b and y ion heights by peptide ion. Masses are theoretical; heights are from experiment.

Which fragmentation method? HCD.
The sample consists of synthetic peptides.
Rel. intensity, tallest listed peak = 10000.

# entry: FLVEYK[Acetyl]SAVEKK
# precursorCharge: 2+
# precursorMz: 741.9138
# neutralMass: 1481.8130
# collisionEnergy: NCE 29
质荷比,相对强度,归属
1335.75,200,y11
1222.67,6099,y10
1208.62,100,b10
1123.60,7700,y9
1079.58,300,b9
994.56,5498,y8
980.51,300,b8
909.47,100,b7
831.49,3201,y7
822.44,400,b6
668.38,2100,y11 2+
661.39,3201,y6
652.33,300,b5
611.84,7202,y10 2+
574.36,800,y5
562.30,2100,y9 2+
503.32,800,y4
497.78,1400,y8 2+
489.27,1000,b4
416.25,100,y7 2+
404.25,1300,y3
360.23,1801,b3
275.21,1700,y2
261.16,10000,b2
147.11,3000,y1
//

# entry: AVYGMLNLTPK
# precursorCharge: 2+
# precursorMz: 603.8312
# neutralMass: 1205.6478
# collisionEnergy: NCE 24
质荷比,相对强度,归属
1036.55,9902,y9
963.50,600,b9
873.49,6001,y8
862.45,500,b8
816.46,1801,y7
749.37,100,b7
685.42,2300,y6
635.32,300,b6
572.34,1500,y5
568.31,400,y10 2+
522.24,500,b5
518.78,10000,y9 2+
458.30,300,y4
408.74,200,y7 2+
391.20,600,b4
345.21,1600,y3
334.18,900,b3
244.17,2300,y2
171.11,3301,b2
147.11,300,y1
//

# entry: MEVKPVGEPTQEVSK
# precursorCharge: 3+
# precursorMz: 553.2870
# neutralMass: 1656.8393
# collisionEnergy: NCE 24
质荷比,相对强度,归属
1170.60,900,y11
974.48,200,y9
870.44,3601,b8
788.41,4800,y7
763.91,3799,y14 2+
741.40,700,b7
699.39,4099,y13 2+
691.36,900,y6
684.37,500,b6
663.32,100,b12 2+
649.85,1100,y12 2+
590.31,900,y5
585.80,1200,y11 2+
537.28,700,y10 2+
534.77,200,b10 2+
484.25,200,b9 2+
462.26,300,y4
435.72,2900,b8 2+
394.71,10000,y7 2+
360.16,300,b3
333.21,100,y3
261.09,3201,b2
234.14,500,y2
147.11,300,y1
//

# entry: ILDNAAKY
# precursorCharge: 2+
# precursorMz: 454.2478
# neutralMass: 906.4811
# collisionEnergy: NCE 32
质荷比,相对强度,归属
794.40,7100,y7
681.32,10000,y6
566.29,3000,y5
527.28,400,b5
452.25,1700,y4
397.71,100,y7 2+
381.21,3601,y3
342.20,600,b3
310.18,9600,y2
227.18,3101,b2
182.08,1300,y1
//

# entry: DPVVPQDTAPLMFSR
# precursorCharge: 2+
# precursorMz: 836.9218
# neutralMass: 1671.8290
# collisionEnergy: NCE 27
质荷比,相对强度,归属
1361.69,600,y12
1262.62,10000,y11
1165.57,300,y10
1037.51,600,y9
922.48,600,y8
821.43,300,y7
750.40,700,y6
681.35,500,y12 2+
631.81,3201,y11 2+
411.22,2000,b4
409.22,100,y3
312.16,5000,b3
213.09,400,b2
//

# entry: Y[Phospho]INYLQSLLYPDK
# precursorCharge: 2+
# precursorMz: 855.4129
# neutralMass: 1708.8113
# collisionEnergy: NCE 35
质荷比,相对强度,归属
1353.70,300,y11
1239.66,400,y10
1076.60,1500,y9
963.51,900,y8
962.40,100,b7
835.46,1400,y7
748.42,400,y6
747.31,100,b5
635.34,900,y5
634.23,2500,b4
522.26,4299,y4
471.16,1400,b3
359.19,10000,y3
357.12,2300,b2
262.14,1700,y2
147.11,1500,y1
//

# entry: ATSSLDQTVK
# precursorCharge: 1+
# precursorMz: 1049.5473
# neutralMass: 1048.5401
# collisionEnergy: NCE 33
质荷比,相对强度,归属
978.51,1100,y9
877.46,3501,y8
804.37,3701,b8
790.43,1899,y7
703.33,1600,b7
590.31,7900,y5
575.27,4199,b6
475.29,10000,y4
460.24,2200,b5
347.23,4900,y3
347.16,2100,b4
246.18,1700,y2
147.11,2500,y1
//

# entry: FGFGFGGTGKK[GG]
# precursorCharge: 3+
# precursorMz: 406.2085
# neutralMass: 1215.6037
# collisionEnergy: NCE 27
质荷比,相对强度,归属
1012.52,200,y9
865.45,3501,y8
808.43,3101,y7
661.36,9702,y6
613.28,300,b6
604.34,6201,y5
556.26,500,b5
547.32,4900,y4
535.27,400,y10 2+
506.76,1300,y9 2+
446.27,4099,y3
409.19,3401,b4
404.72,2000,y7 2+
389.25,3000,y2
352.17,1000,b3
331.19,200,y6 2+
302.67,800,y5 2+
274.16,1600,y4 2+
205.10,10000,b2
195.13,200,y2 2+
131.08,200,y1 2+
//

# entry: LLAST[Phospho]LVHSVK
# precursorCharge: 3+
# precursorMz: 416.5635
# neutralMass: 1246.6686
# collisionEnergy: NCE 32
质荷比,相对强度,归属
950.47,700,y8
682.42,7002,y6
569.34,10000,y5
511.26,2000,y9 2+
475.74,800,y8 2+
470.27,9600,y4
341.72,1200,y6 2+
333.21,5000,y3
246.18,1000,y2
227.18,4199,b2
147.11,7100,y1
//

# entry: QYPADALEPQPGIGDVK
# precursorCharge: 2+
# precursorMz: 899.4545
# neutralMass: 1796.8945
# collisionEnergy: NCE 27
质荷比,相对强度,归属
1506.78,3999,y15
1409.73,600,y14
1338.69,900,y13
1223.66,1500,y12
1152.63,1899,y11
1113.52,300,b10
1039.54,2700,y10
910.50,10000,y9
888.41,800,b8
835.43,500,y16 2+
759.37,500,b7
753.89,5400,y15 2+
685.39,4800,y7
646.28,300,b6
588.34,100,y6
531.31,200,y5
418.23,1100,y4
389.18,300,b3
292.13,1400,b2
246.18,900,y2
147.11,300,y1
//

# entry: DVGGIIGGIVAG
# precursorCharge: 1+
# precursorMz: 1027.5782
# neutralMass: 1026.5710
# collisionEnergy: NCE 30
质荷比,相对强度,归属
952.55,300,b11
881.51,1000,b10
782.44,3401,b9
669.36,7700,b8
612.34,1801,b7
586.36,600,y7
555.31,3701,b6
473.27,300,y6
442.23,10000,b5
329.15,7202,b4
272.12,400,b3
246.14,800,y3
215.10,500,b2
//